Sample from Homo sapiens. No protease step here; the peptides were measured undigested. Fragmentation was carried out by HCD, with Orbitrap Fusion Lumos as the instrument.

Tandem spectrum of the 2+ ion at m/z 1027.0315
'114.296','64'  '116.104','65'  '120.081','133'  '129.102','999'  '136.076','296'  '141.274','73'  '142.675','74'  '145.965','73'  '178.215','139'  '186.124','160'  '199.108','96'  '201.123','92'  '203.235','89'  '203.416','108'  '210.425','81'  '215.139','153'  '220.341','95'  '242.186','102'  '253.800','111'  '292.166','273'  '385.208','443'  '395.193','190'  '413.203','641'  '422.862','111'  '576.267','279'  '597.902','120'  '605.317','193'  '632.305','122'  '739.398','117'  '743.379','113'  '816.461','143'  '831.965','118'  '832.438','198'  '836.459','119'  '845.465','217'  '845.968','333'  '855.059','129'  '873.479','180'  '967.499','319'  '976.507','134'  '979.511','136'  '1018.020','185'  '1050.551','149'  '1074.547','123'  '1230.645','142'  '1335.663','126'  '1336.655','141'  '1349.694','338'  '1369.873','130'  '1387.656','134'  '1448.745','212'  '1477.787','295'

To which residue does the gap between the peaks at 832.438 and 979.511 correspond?
A gap of 147.073 fits phenylalanine (F), residue mass 147.068.

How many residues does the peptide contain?
19 amino acid residues.

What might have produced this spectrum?
(pyro)-QTSLYKGLEAFGGLKLEDT - confident, 99%

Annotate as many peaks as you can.
b4 (413.203); a4 (385.208); y13 (1349.694); b16²⁺+i (845.968); b18²⁺ (967.499); Imm-Y (136.076); y14 (1477.787); b5 (576.267); int. YK (292.166); b16²⁺ (845.465); b14 (1448.745); y8 (832.438); y5 (605.317); b4-H2O (395.193); parent-H2O²⁺ (1018.020); int. KG (186.124); y10 (1050.551); b13+i (1336.655); y9 (979.511); Imm-F (120.081); b13 (1335.663); b10 (1074.547); b16-H2O²⁺ (836.459); y14²⁺ (739.398); b7-H2O (743.379); int. LK (242.186); int. SL (201.123)